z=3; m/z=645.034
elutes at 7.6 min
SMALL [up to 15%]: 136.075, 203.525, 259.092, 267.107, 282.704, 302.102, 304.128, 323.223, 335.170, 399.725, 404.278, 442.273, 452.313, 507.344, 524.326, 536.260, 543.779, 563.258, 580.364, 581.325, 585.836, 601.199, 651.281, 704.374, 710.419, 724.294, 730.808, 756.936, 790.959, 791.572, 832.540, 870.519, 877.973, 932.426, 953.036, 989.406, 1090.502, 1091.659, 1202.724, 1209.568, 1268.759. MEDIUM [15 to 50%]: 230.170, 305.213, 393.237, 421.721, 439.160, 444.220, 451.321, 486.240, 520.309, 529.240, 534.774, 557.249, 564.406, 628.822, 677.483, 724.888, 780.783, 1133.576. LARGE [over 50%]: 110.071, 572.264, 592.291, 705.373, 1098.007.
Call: (tmtpro)-DGN(deam)LHEGDIILK(tmtpro) [0.90]
Modifications: a TMTpro tag on the N-terminus, deamidation on N3 and a TMTpro tag on K12
Calculated mass: 1932.0813 Da
Matched intensity: 44%
Backbone bonds with an ion: 8 of 11
Source protein: Tight junction protein 2 (TJP2, Q9UDY2)
Residues: 341-352
Species: Homo sapiens
Observed mass: 1932.080 Da
Peaks accounted for: 451.32 y1, 564.41 y2, 282.70 y2^2+, 677.48 y3, 1091.66 y7, 592.29 b3, 705.37 b4, 421.72 b5^2+, 486.24 b6^2+, 572.26 b8^2+, 563.26 b8-H2O^2+, 267.11 int(HE), 439.16 int(HEGD), 110.07 H immonium, 305.21 whole tag

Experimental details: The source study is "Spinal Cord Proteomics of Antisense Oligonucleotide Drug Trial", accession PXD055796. The origin of the sample is Homo sapiens. Experimental condition: run type: fraction series; material: spinal cord tissue; extract: high-pH reversed-phase peptide fraction; fraction: 56. The enzyme used for digestion was trypsin. The instrument in this experiment was Orbitrap Astral; ions were fragmented by HCD.